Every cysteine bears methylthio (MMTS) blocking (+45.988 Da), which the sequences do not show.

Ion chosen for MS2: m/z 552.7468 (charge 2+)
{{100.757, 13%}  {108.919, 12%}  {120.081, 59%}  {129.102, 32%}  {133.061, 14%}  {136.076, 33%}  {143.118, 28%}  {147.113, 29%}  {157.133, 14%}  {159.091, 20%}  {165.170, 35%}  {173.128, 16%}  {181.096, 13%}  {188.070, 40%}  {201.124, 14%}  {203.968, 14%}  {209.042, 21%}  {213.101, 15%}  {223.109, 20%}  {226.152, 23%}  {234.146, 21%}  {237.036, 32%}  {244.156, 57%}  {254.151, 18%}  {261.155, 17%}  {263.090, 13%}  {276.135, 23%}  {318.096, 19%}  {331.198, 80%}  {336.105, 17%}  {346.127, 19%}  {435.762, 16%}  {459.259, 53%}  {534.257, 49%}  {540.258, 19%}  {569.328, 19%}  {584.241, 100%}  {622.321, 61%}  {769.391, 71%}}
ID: CSVFYGAPSK
How sure: 99%
Modifications: only the fixed ones | Molecular formula: C49H73N11O14S2 | Monoisotopic mass: 1103.4780 Da | Mass error: +1.0 ppm | Bonds covered: 7 of 9 | Measured neutral mass: 1103.479 Da | Order not fixed by the main ion series: C1-S2, G6-A7
Annotation:
ion	m/z
imm. F	120.081
y1-H2O+	129.102
imm. Y	136.076
y1+	147.113
a2+	209.042
y2+	234.146
b2+	237.036
b3-H2O+	318.096
y3+	331.198
b3+	336.105
y5+	459.259
y6+	622.321
y7+	769.391

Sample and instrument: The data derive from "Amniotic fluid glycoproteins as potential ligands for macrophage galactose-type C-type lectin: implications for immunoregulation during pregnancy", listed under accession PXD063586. Sample species: Homo sapiens. Conditions of this sample: material: amniotic fluid. Digestion protease: trypsin. Spectra from Orbitrap Exploris 480.